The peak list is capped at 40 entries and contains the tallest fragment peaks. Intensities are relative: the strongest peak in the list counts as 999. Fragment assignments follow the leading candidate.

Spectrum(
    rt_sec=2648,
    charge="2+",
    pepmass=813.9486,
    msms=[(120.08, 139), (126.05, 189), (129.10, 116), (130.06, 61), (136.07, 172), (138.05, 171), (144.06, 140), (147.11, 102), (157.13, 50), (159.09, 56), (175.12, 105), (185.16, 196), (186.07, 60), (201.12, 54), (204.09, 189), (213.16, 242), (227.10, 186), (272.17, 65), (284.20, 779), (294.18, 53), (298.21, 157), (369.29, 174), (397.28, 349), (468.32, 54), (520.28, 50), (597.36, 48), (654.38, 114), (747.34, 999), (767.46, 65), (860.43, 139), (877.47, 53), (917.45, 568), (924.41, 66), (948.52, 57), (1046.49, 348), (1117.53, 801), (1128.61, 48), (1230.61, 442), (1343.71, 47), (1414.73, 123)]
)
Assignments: y1 +R 175.12; y6 747.34; y7 +I 860.43; y8 +G 917.45; y9 +E 1046.49; y10 +A 1117.53; y11 +I 1230.61; y13 +AI 1414.73; b2 +VI 213.16; b3 +A 284.20; b4 +I 397.28; b8 767.46; a2 185.16; a4 369.29; int(PE) 227.10; int(IAI) 298.21
Peptide call: VIAIIAEGIPENMTR (prob. 99%)
Modified residues: none; Calculated mass: 1625.8811 Da; Explained intensity: 72%; Backbone bonds with an ion: 9 of 14; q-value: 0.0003; Precursor neutral mass: 1625.883 Da

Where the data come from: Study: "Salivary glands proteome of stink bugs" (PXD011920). Salivary glands of four mature females per species dissected, sonicated in extraction buffer, centrifuged; reduced, alkylated, 2D Clean-Up Kit, in-solution trypsin digestion; nanoLC-ESI Q Exactive Plus, positive mode. Sample conditions: material: salivary glands (mature females); extract: soluble protein, trypsin digest. Protease used: trypsin. Instrument = Q Exactive Plus.